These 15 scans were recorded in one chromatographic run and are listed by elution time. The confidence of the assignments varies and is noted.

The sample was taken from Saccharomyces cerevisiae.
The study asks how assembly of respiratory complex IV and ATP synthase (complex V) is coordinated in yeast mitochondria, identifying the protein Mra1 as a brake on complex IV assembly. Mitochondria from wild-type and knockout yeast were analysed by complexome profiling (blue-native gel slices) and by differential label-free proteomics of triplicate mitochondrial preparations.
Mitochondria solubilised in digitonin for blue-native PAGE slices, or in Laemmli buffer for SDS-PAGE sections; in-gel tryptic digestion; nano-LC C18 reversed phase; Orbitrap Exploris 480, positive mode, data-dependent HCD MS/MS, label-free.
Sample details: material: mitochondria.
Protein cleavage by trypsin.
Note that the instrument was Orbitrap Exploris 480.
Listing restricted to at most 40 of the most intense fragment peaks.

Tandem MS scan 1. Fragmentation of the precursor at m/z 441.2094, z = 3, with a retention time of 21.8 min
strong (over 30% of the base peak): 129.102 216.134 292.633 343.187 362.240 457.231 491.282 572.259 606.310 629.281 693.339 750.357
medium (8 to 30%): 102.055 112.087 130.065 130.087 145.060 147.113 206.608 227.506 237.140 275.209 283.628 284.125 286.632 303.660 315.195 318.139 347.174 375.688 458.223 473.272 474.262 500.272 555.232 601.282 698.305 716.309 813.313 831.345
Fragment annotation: y1 +K 147.113 | y2 +K 275.209 | y3 +S 362.240 | y4 +E 491.282 | y5 +D 606.310 | y5^2 303.660 | y6 +S 693.339 | y6^2 347.174 | y7 +G 750.357 | y7^2 375.688 | b2 +RW 343.187 | b3 +N 457.231 | b4 +N[+0.9840] 572.259 | b4^2 286.632 | b5 +G 629.281 | b6 +S 716.309 | b7 +D 831.345 | y1-H2O 129.102 | y1-NH3 130.087 | y4-H2O 473.272 | y4-NH3 474.262 | y4-H2O^2 237.140 | b4-NH3 555.232 | b6-H2O 698.305 | b7-H2O 813.313 | a2 315.195 | a5 601.282 | internal-GS 145.060 | internal-SK 216.134 | imm E 102.055 | imm R-NH3 112.087
Shortlist: {"RWNN[+0.9840]GSDESKK": "98%"}
Calculated mass: 1320.6058 Da | Intensity explained: 85% | Organism: Saccharomyces cerevisiae

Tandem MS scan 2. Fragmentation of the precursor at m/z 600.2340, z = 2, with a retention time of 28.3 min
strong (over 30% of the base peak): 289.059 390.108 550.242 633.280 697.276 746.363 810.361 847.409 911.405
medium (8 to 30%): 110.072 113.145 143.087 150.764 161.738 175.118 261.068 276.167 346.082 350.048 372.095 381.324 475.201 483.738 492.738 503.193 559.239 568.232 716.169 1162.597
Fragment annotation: y1 +R 175.118 | y2 +T 276.167 | y4 +NC[+57.0215] 550.242 | y5 +M[+15.9949] 697.276 | y6 +I 810.361 | y7 +T 911.405 | b2 +C[+47.9847]H 289.059 | b3 +T 390.108 | b4 +I 503.193 | y5-CH4SO 633.280 | y6-CH4SO 746.363 | y7-CH4SO 847.409 | b3-H2O 372.095 | a2 261.068 | a4 475.201 | precursor-CH4SO^2 568.232 | imm H 110.072
Shortlist: {"C[+47.9847]HTIM[+15.9949]NC[+57.0215]TR": "85%"}
Calculated mass: 1198.4529 Da | Intensity explained: 79% | Organism: Saccharomyces cerevisiae

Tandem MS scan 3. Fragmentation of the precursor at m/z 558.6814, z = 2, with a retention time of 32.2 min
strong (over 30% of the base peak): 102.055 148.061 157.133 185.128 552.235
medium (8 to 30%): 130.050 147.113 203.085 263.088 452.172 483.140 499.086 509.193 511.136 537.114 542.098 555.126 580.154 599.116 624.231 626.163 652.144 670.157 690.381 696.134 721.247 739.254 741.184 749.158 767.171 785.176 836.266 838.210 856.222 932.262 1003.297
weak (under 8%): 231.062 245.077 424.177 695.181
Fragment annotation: -
Shortlist: no confident match

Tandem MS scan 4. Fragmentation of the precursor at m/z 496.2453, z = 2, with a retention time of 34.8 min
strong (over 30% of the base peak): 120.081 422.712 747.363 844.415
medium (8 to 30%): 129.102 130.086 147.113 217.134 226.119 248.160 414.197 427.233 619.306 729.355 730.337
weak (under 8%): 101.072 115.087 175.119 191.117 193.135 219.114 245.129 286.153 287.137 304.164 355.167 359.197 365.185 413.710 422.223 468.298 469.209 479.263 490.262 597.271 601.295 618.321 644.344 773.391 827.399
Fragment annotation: y1 +K 147.113 | y2 +T 248.160 | y4 +NQ 490.262 | y5 +Q[+0.9840] 619.306 | y6 +Q 747.363 | y7 +P 844.415 | y7^2 422.712 | b2 +FP 245.129 | y1-H2O 129.102 | y1-NH3 130.086 | y5-H2O 601.295 | y6-H2O 729.355 | y6-NH3 730.337 | y7-H2O^2 413.710 | y7-NH3^2 414.197 | a2 217.134 | internal-PQ 226.119 | imm Q 101.072 | imm F 120.081
Shortlist: {"FPQQ[+0.9840]NQTK": "80%", "FPQ[+0.9840]QNQTK": "15%"}
Organism: Saccharomyces cerevisiae

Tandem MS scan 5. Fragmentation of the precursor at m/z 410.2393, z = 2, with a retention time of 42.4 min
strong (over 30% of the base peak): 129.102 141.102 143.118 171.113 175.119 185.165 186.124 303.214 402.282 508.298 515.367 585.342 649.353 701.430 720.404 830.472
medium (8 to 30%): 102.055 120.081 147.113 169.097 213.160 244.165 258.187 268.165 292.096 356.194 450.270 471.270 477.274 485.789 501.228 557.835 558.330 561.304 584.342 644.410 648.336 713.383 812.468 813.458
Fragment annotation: y1 +K 147.113 | y3 +K[+27.9949]F 450.270 | y6 +AAQ 720.404 | b2 +VA 171.113 | y1-H2O 129.102 | y4-NH3 561.304 | a2 143.118 | imm F 120.081
Shortlist: {"VAAQK[+27.9949]FK": "65%"}

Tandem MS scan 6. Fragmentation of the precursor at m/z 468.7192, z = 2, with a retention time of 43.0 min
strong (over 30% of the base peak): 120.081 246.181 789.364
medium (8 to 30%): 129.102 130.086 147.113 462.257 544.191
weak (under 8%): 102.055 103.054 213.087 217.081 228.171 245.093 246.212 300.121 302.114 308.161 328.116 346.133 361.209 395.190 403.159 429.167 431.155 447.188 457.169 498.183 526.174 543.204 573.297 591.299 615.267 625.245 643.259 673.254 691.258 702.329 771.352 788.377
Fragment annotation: y1 +K 147.113 | y2 +V 246.181 | y3 +D 361.209 | y4 +T 462.257 | y5 +E 591.299 | y7 +N[-17.0265]T 789.364 | y7^2 395.190 | b2 +FN[-17.0265] 245.093 | b6 691.258 | y1-H2O 129.102 | y1-NH3 130.086 | y2-H2O 228.171 | y7-H2O 771.352 | b4-H2O 457.169 | b6-H2O 673.254 | internal-TD 217.081 | internal-N[-17.0265]TE 328.116 | imm E 102.055 | imm F 120.081
Shortlist: {"FN[-17.0265]TETDVK": "75%"}

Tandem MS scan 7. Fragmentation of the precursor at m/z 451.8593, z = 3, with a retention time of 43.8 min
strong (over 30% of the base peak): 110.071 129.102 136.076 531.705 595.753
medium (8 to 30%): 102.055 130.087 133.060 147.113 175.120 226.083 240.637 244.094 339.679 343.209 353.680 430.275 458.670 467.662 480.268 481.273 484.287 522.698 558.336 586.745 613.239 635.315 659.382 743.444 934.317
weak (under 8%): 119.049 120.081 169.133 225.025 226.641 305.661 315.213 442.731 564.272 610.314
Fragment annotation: y1 +K 147.113 | y8^2 531.705 | y9^2 +K 595.753 | b7^2 458.670 | b8^2 +Q 522.698 | y1-H2O 129.102 | y1-NH3 130.087 | y9-H2O^2 586.745 | imm E 102.055 | imm Y 136.076
Shortlist: {"YKVENEDQYK with a calcium ion in place of two protons (+37.947 Da) (unlocalised)": "90%"}
Organism: Saccharomyces cerevisiae

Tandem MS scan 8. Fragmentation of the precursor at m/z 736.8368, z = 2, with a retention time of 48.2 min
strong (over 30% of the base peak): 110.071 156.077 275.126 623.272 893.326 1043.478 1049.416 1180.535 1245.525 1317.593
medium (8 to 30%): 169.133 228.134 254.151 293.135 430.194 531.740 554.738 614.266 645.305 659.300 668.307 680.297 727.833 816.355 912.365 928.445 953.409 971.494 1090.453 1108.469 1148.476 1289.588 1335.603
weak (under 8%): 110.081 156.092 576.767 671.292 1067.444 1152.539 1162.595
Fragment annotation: y1 +H 156.077 | y2 +H 293.135 | y3 +H 430.194 | y7 893.326 | y9 +GV 1049.416 | y10 +V 1148.476 | y11 +P 1245.525 | y11^2 623.272 | y12^2 +N 680.297 | b2 +LN 228.134 | b10 1043.478 | b11 +H 1180.535 | b12 +H 1317.593 | b12^2 659.300 | y2-H2O 275.126 | y11-H2O^2 614.266 | y12-H2O^2 671.292 | a11 1152.539 | precursor-H2O^2 727.833 | internal-PVG 254.151 | imm H 110.071
Shortlist: {"LNPVGVPNDDHHH and a sodium ion in place of a proton (+21.982 Da), position not fixed by the fragments": "90%"}
Organism: Saccharomyces cerevisiae

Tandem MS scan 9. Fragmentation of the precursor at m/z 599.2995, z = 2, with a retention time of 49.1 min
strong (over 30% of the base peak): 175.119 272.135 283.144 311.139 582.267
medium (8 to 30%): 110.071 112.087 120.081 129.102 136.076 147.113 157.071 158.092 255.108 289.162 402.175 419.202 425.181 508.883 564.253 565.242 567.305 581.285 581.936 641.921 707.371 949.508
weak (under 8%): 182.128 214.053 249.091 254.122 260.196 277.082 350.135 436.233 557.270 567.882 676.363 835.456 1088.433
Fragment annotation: y1 +K 147.113 | y2 +L 260.196 | y5 +EW[+3.9949]Q 707.371 | y7 +NK 949.508 | b2 +TM[+15.9949] 249.091 | y1-H2O 129.102
Shortlist: {"TM[+15.9949]NKEW[+3.9949]QLK": "40%"}

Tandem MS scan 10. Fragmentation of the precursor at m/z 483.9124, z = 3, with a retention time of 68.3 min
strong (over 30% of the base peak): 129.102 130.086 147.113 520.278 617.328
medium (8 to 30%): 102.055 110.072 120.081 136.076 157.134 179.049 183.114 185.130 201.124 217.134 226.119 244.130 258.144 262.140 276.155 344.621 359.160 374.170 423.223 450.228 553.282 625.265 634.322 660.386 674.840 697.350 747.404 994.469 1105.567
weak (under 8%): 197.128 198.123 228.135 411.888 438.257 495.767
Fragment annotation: y1 +K 147.113 | y2 +D 262.140 | y6 660.386 | b2 +IA 185.130 | y1-H2O 129.102 | y1-NH3 130.086 | y2-H2O 244.130 | a2 157.134 | imm H 110.072 | imm Y 136.076
Shortlist: {"IAC[+57.0215]GSYHTLAIDK with an M+1 precursor": "85%"}
Calculated mass: 1447.7129 Da | Intensity explained: 39% | Organism: Saccharomyces cerevisiae

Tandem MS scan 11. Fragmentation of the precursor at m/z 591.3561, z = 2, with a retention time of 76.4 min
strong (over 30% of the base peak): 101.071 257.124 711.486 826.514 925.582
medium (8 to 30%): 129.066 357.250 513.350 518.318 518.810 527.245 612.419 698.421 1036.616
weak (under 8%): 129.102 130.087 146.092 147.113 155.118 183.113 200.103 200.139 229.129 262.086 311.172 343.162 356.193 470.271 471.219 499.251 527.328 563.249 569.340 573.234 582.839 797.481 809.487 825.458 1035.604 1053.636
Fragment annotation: y1 +K 147.113 | y3 +PL 357.250 | y4 +R 513.350 | y5 +V 612.419 | y6 +V 711.486 | y7 +D 826.514 | y8 +V 925.582 | y9 +Q 1053.636 | y9^2 527.328 | b2 +GA 129.066 | b3 +Q 257.124 | b4 +V 356.193 | b5 +D 471.219 | b8 +VVR 825.458 | y1-H2O 129.102 | y1-NH3 130.087 | y7-NH3 809.487 | y9-NH3 1036.616 | y9-H2O^2 518.318 | y9-NH3^2 518.810 | a2 101.071 | a3 229.129 | precursor-NH3^2 582.839 | internal-AQ 200.103 | internal-QVD 343.162 | internal-DVVR 470.271
Shortlist: {"GAQVDVVRPLK": "99%"}
Calculated mass: 1180.6928 Da | Intensity explained: 87% | Organism: Saccharomyces cerevisiae

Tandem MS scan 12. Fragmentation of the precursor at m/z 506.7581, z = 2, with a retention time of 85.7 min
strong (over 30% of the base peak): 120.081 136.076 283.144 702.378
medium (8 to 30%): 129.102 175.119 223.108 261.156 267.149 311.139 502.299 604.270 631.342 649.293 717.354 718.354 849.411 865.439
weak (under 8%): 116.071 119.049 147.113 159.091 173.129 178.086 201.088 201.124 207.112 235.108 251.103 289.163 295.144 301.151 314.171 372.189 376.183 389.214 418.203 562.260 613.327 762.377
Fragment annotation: y1 +R 175.119 | y3 +AE[+14.0157] 389.214 | y4 +L 502.299 | y5 +E 631.342 | y6 +A 702.378 | y7 +Y 865.439 | b2 +FY 311.139 | y2-NH3 301.151 | y3-NH3 372.189 | y5-H2O 613.327 | a2 283.144 | internal-AE 201.088 | internal-YA-CO 207.112 | internal-YA 235.108 | internal-AEL 314.171 | imm F 120.081 | imm Y 136.076
Shortlist: {"FYAELAE[+14.0157]R": "90%"}
Calculated mass: 1011.5025 Da | Intensity explained: 71% | Organism: Saccharomyces cerevisiae

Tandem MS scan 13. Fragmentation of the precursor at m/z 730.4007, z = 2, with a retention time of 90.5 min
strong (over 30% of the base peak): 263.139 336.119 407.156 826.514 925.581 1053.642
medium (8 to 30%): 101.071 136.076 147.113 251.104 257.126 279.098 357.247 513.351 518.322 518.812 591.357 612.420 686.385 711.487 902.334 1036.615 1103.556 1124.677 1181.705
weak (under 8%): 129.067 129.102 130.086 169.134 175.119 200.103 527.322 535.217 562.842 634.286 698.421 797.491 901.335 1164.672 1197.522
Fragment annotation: y1 +K 147.113 | y3 +PL 357.247 | y4 +R 513.351 | y5 +V 612.420 | y6 +V 711.487 | y7 +D 826.514 | y8 +V 925.581 | y9 +Q 1053.642 | y9^2 527.322 | y10 +A 1124.677 | y10^2 562.842 | y11 +G 1181.705 | y11^2 591.357 | b2 +[+27.9949]-SY 279.098 | b3 +G 336.119 | b4 +A 407.156 | b5 +Q 535.217 | b6 +V 634.286 | b10 1103.556 | y1-H2O 129.102 | y1-NH3 130.086 | y9-NH3 1036.615 | y9-H2O^2 518.322 | y9-NH3^2 518.812 | y11-NH3 1164.672 | a2 251.104 | internal-GA 129.067 | internal-AQ 200.103 | internal-GAQ 257.126 | imm Q 101.071 | imm Y 136.076
Shortlist: {"[+27.9949]-SYGAQVDVVRPLK": "85%"}
Calculated mass: 1458.7831 Da | Intensity explained: 87% | Organism: Saccharomyces cerevisiae

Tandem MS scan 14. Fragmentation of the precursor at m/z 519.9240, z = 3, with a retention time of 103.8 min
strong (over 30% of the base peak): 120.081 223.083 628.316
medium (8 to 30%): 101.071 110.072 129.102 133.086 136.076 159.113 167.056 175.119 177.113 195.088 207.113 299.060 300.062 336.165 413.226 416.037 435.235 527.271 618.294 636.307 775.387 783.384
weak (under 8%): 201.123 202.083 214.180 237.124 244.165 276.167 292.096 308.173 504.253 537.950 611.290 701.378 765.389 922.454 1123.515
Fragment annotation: y1 +R 175.119 | y2 +T 276.167 | y3 +H 413.226 | y3^2 207.113 | y4 +N 527.271 | y5 +T 628.316 | y6 +F 775.387 | y7 +F 922.454 | y9 +SN 1123.515 | b2 +[+27.9949]-GH 223.083 | b3 +L 336.165 | b4 +V 435.235 | b6 +SN 636.307 | b7 +F 783.384 | y5-NH3 611.290 | b5-H2O 504.253 | b6-H2O 618.294 | a2 195.088 | a3 308.173 | internal-SN 202.083 | imm H 110.072 | imm F 120.081
Shortlist: {"[+27.9949]-GHLVSNFFTNHTR": "90%"}
Calculated mass: 1556.7484 Da | Intensity explained: 68% | Organism: Saccharomyces cerevisiae

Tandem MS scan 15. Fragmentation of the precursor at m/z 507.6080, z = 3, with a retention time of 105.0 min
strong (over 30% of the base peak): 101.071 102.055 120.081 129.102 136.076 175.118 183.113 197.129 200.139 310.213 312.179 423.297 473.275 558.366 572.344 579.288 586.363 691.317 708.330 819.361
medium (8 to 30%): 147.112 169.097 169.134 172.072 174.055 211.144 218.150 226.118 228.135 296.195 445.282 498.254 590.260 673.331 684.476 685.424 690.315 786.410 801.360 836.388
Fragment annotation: y1 +K 147.112 | y2 +A 218.150 | y5 +GNW[+3.9949] 579.288 | y6 +E 708.330 | y7 +Q 836.388 | b2 +IP 211.144 | b3 +V 310.213 | b4 +L 423.297 | b5 +Y 586.363 | b6 +V 685.424 | y1-H2O 129.102 | y2-H2O 200.139 | y6-H2O 690.315 | y7-NH3 819.361 | a5 558.366 | internal-PV-CO 169.134 | internal-GN 172.072 | internal-PV 197.129 | internal-VQ 228.135 | internal-PVLY 473.275 | internal-PVLYV 572.344 | imm Q 101.071 | imm E 102.055 | imm Y 136.076
Shortlist: {"IPVLYVQEGNW[+3.9949]AK": "85%"}
Calculated mass: 1519.8035 Da | Intensity explained: 70% | Organism: Saccharomyces cerevisiae